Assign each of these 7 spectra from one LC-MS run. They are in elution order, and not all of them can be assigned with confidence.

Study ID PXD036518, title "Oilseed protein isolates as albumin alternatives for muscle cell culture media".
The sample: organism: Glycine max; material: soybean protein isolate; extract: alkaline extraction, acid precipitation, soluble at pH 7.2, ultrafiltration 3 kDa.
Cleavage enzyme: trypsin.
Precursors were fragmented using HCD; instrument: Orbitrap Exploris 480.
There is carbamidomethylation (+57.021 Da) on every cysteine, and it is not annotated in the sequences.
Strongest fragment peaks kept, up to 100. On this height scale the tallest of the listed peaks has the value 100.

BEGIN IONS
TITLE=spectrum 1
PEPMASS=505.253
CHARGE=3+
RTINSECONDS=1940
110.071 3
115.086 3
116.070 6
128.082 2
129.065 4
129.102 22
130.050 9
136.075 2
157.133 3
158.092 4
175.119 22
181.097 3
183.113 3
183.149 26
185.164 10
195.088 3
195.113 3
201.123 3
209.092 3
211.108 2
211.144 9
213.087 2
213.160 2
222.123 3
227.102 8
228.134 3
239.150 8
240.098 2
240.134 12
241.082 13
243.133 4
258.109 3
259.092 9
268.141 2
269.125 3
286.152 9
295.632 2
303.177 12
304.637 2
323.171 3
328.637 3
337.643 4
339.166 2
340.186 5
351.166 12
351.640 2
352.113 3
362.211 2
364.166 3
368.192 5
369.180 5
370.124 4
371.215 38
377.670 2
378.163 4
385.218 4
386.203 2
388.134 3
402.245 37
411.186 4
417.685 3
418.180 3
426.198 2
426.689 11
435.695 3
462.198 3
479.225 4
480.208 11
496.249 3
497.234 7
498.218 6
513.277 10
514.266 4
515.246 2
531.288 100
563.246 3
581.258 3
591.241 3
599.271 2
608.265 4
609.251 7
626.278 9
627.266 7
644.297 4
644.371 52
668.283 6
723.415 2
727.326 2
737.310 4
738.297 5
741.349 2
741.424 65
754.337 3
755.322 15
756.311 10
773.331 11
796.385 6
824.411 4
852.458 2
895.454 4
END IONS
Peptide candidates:
1) QKQ[+0.9840]EEEPLEVQR [confident]
Measured neutral mass: 1512.737 Da; Order not fixed by the main ion series: Q1-Q3
Assigned peaks:
y1-NH3+	158.09
y1+	175.12
int. PL-CO	183.15
int. EP-H2O	209.09
int. PL	211.14
int. EP	227.10
int. VQ	228.13
b2-H2O+	239.15
b2-NH3+	240.13
int. Q[+0.9840]E-H2O	241.08
int. LE	243.13
int. Q[+0.9840]E	259.09
y2-NH3+	286.15
y2+	303.18
int. EPL	340.19
y6-H2O++	362.21
b3-H2O+	368.19
b3-NH3+	369.18
int. Q[+0.9840]EE-H2O	370.12
y6++	371.22
b6-H2O++	378.16
y3-NH3+	385.22
b3+	386.20
int. Q[+0.9840]EE	388.13
y3+	402.25
b7-H2O++	426.69
b7++	435.70
b4-H2O+	497.23
b4-NH3+	498.22
y4-H2O+	513.28
y4-NH3+	514.27
b4+	515.25
y4+	531.29
b5-H2O+	626.28
b5-NH3+	627.27
y5+	644.37
y6-H2O+	723.42
y6+	741.42
b6-H2O+	755.32
b6-NH3+	756.31
b6+	773.33
y7-H2O+	852.46

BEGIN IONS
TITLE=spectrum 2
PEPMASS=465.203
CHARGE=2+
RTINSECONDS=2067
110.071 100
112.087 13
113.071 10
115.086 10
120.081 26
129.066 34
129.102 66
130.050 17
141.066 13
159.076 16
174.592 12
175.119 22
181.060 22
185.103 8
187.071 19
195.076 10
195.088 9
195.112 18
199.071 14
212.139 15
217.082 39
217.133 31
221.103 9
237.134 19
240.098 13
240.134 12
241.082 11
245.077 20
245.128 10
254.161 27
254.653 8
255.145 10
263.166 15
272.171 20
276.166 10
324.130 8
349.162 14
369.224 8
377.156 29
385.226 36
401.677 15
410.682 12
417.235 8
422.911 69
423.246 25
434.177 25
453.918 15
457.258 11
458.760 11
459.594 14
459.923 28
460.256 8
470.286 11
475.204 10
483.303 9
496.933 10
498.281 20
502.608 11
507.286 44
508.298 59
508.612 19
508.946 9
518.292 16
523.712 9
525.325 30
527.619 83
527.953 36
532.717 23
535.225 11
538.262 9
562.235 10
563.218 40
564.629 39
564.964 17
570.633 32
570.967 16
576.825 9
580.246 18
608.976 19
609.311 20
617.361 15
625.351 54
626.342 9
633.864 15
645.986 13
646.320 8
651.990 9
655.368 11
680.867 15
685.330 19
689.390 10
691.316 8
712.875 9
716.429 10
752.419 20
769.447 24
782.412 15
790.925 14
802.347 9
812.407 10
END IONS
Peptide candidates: none found
Measured neutral mass: 928.391 Da

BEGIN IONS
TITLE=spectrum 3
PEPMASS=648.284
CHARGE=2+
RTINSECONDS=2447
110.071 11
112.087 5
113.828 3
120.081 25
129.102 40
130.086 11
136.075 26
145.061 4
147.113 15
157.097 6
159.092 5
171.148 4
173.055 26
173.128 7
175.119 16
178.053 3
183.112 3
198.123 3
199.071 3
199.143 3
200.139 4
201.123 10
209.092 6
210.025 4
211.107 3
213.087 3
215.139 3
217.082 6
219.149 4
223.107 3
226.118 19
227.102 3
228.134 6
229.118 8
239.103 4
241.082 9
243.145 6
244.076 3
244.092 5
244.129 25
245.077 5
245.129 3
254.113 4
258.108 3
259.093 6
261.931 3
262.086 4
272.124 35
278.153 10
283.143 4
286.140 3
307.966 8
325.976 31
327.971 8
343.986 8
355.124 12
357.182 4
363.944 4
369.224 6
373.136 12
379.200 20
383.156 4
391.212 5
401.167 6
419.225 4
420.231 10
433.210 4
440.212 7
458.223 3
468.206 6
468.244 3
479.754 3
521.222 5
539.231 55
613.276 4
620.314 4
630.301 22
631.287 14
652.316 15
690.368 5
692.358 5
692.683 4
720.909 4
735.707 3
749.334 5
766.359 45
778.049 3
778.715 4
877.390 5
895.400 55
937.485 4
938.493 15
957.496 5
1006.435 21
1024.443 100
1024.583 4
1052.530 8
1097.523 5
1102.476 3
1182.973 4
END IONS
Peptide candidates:
1) N[+0.9840]GVEENICTMK [confident]
Measured neutral mass: 1294.553 Da; Order not fixed by the main ion series: N1-G2
Assigned peaks:
y1-H2O+	129.10
y1-NH3+	130.09
a2+	145.06
y1+	147.11
int. GV	157.10
b2+	173.06
int. NI-CO	200.14
int. VE-CO	201.12
int. VE-H2O	211.11
int. NI	228.13
int. VE	229.12
int. EE-H2O	241.08
int. CT-H2O	244.08
int. EN	244.09
a3+	244.13
b3-H2O+	254.11
int. EE	259.09
int. CT	262.09
b3+	272.12
y2+	278.15
int. GVE	286.14
int. EEN-H2O	355.12
int. EEN	373.14
y3+	379.20
b4-H2O+	383.16
b4+	401.17
y4-H2O+	521.22
y4+	539.23
y5+	652.32
y6-NH3+	749.33
y6+	766.36
y7-H2O+	877.39
y7+	895.40
y8-H2O+	1006.44
y8+	1024.44

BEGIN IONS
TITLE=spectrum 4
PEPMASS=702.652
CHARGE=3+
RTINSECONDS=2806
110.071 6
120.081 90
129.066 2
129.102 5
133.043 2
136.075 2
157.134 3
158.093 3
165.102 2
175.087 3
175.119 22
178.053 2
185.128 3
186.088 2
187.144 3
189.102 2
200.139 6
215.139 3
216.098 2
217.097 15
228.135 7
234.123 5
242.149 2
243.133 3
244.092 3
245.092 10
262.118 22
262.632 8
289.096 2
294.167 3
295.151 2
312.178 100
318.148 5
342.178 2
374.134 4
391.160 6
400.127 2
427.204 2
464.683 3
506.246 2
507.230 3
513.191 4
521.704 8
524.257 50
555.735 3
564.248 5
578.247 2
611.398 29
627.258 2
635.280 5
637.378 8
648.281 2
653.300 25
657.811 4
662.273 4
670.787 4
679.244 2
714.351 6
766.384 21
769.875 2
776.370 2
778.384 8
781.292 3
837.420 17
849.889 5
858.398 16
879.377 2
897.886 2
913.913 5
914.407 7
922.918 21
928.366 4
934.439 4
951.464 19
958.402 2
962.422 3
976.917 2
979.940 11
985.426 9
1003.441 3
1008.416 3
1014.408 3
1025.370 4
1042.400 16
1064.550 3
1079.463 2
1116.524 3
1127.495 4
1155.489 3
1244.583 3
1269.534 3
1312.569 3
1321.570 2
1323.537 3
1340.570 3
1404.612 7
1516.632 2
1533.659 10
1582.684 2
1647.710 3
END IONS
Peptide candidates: no peptide assigned
Measured neutral mass: 2104.934 Da

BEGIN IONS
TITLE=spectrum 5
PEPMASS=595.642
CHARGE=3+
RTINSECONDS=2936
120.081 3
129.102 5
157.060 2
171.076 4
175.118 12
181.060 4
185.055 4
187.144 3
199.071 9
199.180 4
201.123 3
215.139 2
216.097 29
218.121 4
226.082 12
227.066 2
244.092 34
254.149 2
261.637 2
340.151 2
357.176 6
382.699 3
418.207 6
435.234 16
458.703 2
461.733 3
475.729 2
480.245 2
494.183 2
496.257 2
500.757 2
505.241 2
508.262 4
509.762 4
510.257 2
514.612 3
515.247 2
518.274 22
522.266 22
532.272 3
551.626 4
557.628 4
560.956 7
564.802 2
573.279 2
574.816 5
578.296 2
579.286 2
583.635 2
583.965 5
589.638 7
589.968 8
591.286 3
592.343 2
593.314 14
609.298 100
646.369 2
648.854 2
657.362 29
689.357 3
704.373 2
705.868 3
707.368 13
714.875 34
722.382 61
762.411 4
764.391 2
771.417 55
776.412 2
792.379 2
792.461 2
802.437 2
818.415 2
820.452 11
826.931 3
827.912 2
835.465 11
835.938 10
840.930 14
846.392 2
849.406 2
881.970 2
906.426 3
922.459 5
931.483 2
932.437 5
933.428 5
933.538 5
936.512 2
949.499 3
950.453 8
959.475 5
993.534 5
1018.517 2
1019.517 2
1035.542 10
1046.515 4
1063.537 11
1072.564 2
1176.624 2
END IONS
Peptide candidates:
1) NELDKGIGTIISSPYR and a sodium ion in place of a proton (+21.982 Da), position not fixed by the fragments [fairly confident]
Measured neutral mass: 1783.904 Da
Assigned peaks:
y1+	175.12
int. TI-CO	187.14
int. IS	201.12
int. TI	215.14
a2+	216.10
y3++	218.12
b2-H2O+	226.08
b2-NH3+	227.07
b2+	244.09
y4++	261.64
b6++	340.15
b3+	357.18
y3-NH3+	418.21
y3+	435.23
b9++	475.73
b4+	494.18
y4-NH3+	505.24
y14+++	514.61
y4+	522.27
b10++	532.27
y15+++	557.63
prec-H2O+++	589.64
prec-NH3+++	589.97
y5-H2O+	591.29
y5+	609.30
y12++	646.37
y6-H2O+	704.37
y13-H2O++	705.87
y13++	714.88
y6+	722.38
y14-H2O++	762.41
a7+	764.39
y14++	771.42
b7+	792.38
y15-H2O++	826.93
y7+	835.47
y15++	835.94
b8+	849.41
a9+	922.46
b9-H2O+	932.44
b9-NH3+	933.43
y8+	936.51
b9+	950.45
y9+	993.53
a10+	1035.54
b10-NH3+	1046.52
b10+	1063.54
b11+	1176.62

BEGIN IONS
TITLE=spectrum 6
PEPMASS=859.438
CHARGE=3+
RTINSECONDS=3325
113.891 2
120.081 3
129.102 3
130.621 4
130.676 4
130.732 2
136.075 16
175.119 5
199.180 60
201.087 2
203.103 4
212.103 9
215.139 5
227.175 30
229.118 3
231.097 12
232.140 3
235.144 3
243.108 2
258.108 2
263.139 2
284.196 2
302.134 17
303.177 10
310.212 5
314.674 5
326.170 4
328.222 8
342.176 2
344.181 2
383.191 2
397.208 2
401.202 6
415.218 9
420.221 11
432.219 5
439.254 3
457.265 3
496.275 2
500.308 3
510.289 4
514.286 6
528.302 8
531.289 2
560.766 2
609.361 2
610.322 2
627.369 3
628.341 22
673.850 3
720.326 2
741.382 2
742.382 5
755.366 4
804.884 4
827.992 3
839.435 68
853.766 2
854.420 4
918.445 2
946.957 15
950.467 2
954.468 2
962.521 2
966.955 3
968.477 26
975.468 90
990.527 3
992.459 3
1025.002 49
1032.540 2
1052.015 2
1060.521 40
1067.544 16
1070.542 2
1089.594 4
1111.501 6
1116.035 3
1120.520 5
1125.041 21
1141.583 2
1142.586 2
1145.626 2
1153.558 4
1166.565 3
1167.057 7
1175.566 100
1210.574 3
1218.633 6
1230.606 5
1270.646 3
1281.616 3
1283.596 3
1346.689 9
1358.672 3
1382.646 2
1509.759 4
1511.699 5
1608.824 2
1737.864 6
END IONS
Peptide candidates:
1) IITEAVGGQVVEQYVEPNPVEAGR plus a sodium ion in place of a proton (+21.982 Da), site not determined [fairly confident]
Measured neutral mass: 2575.292 Da
Assigned peaks:
immonium Y	136.08
y1+	175.12
a2+	199.18
int. EA	201.09
int. TE-CO	203.10
int. PN	212.10
int. IT	215.14
b2+	227.18
int. VE	229.12
int. TE	231.10
y2+	232.14
int. YV-CO	235.14
int. GGQ	243.11
int. EAG	258.11
int. YV	263.14
int. TEA	302.13
y3+	303.18
b3-H2O+	310.21
y6++	314.67
int. VEP	326.17
b3+	328.22
int. VGGQ	342.18
int. ITE	344.18
int. PVEA	397.21
int. TEAV	401.20
int. ITEA	415.22
y8++	420.22
y4+	432.22
b4-H2O+	439.25
b4+	457.27
a5+	500.31
b5-H2O+	510.29
b5+	528.30
y5+	531.29
b6-H2O+	609.36
b6+	627.37
y6+	628.34
y7+	742.38
y14++	804.88
y8+	839.44
prec-NH3+++	853.77
y15++	854.42
y16++	918.45
y17++	946.96
y9-H2O+	950.47
y18-NH3++	966.96
y9+	968.48
y18++	975.47
y19++	1025.00
y20-NH3++	1052.02
y20++	1060.52
y10+	1067.54
y21-H2O++	1116.04
y21++	1125.04
y22-H2O++	1166.57
y22-NH3++	1167.06
y22++	1175.57
b12+	1218.63
y11+	1230.61
b13+	1346.69
y12+	1358.67
b14+	1509.76
b15+	1608.82
b16+	1737.86

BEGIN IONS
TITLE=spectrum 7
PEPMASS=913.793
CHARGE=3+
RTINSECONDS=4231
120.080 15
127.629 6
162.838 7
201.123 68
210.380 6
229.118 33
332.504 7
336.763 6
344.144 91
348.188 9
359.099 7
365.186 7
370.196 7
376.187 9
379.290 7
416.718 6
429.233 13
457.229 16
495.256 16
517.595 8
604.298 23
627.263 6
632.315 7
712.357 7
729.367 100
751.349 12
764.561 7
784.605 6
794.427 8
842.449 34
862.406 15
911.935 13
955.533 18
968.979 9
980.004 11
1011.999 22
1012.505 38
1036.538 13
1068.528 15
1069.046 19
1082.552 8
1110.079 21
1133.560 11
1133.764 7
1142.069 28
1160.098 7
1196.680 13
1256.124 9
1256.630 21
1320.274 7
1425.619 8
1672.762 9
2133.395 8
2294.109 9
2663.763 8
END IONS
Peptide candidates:
1) DLDIFLSIVDM[+15.9949]NEGALLLPHFNSK, carrying a sodium ion in place of a proton (+21.982 Da) at an undetermined site [fairly confident]
Measured neutral mass: 2738.357 Da
Assigned peaks:
immonium F	120.08
a2+	201.12
b2+	229.12
b3+	344.14
y3+	348.19
y6++	365.19
int. DIF	376.19
a4+	429.23
b4+	457.23
y4+	495.26
b5+	604.30
y5+	632.32
y6+	729.37
y7+	842.45
y15++	862.41
y16++	911.94
y8+	955.53
y18-CH4SO++	980.00
y18++	1012.00
y18++ 13C	1012.51
y19-CH4SO++	1036.54
y19++	1068.53
y20-CH4SO++	1110.08
y20-NH3++	1133.56
y20++	1142.07
y11+	1196.68
y22++	1256.12
y22++ 13C	1256.63